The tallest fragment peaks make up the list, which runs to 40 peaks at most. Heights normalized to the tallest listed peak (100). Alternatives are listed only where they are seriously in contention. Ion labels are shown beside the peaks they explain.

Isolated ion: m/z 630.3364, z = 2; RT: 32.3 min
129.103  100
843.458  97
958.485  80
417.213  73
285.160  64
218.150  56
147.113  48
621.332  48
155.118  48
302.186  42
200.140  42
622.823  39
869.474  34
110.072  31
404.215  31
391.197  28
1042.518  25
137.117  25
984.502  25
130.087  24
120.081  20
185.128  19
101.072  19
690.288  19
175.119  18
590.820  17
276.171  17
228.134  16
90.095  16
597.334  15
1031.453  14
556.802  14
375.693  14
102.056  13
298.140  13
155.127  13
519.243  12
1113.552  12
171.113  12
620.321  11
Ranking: no peptide assigned

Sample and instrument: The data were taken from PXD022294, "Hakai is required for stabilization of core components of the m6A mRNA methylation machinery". The sample originates from Drosophila melanogaster. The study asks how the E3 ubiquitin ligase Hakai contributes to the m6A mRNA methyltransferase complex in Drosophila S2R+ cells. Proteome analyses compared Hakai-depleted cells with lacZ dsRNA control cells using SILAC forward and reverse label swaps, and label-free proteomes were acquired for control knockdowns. Sample details: strain: S2R+; material: cells; silac mix: Hakai knockdown (heavy) vs lacZ control knockdown (light), forward. Enzyme: trypsin. Instrument: Q Exactive Plus, HCD.